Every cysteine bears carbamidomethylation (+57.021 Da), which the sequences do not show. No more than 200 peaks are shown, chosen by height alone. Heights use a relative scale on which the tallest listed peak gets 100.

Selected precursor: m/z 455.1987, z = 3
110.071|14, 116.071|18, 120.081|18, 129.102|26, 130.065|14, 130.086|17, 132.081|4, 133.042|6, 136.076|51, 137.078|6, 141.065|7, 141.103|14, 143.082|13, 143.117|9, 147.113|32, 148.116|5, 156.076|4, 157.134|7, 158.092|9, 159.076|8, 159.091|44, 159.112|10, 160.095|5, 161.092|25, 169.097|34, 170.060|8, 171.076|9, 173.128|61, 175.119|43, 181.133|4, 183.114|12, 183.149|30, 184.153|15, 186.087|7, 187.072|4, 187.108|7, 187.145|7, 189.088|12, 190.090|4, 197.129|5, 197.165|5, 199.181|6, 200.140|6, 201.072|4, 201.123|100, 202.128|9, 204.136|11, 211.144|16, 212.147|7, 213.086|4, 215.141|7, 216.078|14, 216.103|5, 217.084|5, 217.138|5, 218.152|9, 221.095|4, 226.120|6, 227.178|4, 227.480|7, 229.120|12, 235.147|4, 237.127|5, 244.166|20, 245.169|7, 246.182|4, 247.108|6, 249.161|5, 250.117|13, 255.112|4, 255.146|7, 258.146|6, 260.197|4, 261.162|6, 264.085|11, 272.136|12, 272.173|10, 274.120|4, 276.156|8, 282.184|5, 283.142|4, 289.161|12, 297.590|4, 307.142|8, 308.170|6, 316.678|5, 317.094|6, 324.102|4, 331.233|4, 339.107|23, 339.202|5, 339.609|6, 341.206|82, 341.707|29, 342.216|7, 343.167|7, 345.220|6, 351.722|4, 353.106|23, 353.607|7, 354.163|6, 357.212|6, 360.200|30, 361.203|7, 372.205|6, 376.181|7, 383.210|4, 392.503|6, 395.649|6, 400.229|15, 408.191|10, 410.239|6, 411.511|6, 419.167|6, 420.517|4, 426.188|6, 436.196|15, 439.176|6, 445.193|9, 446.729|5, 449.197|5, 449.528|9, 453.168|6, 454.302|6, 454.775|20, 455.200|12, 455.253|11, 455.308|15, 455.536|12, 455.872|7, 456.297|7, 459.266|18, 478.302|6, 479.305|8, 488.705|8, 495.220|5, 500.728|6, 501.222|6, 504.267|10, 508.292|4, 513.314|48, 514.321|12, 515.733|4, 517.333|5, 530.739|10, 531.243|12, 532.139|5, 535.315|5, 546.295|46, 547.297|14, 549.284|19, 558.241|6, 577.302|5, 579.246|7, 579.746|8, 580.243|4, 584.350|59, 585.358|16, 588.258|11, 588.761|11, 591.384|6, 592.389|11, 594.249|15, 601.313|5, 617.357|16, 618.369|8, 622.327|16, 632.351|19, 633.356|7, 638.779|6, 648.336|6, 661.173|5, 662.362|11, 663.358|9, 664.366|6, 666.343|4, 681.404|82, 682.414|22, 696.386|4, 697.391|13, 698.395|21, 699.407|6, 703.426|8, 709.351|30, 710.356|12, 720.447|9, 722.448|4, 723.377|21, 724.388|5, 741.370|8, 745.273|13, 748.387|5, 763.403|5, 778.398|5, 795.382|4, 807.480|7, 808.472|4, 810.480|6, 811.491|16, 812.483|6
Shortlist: {"STDAYELSVANR and a calcium ion in place of two protons (+37.947 Da), position not fixed by the fragments": 0.90}
Assigned peaks: 175.119 y1, 289.161 y2, 360.200 y3, 459.266 y4, 546.295 y5, 495.220 y8²⁺, 530.739 y9²⁺, 354.163 y9³⁺, 588.258 y10²⁺, 392.503 y10³⁺, 638.779 y11²⁺, 426.188 y11³⁺, 189.088 b2, 158.092 y1-NH3, 272.136 y2-NH3, 343.167 y3-NH3, 579.246 y10-H2O²⁺, 579.746 y10-NH3²⁺, 171.076 b2-H2O, 161.092 a2, 449.197 p-H2O³⁺, 449.528 p-NH3³⁺, 455.200 p³⁺, 136.076 immonium Y, 137.078 immonium Y M+1, 361.203 y3 M+1, 455.536 p³⁺ M+1, 455.872 p³⁺ M+2, 531.243 y9²⁺ M+1, 547.297 y5 M+1, 580.243 y10-NH3²⁺ M+1, 588.761 y10²⁺ M+1

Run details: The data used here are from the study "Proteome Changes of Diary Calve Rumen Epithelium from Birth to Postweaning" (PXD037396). Sample source (organism): Bos taurus. Digestion was done with trypsin. Fragmentation by HCD; spectra measured on Q Exactive HF.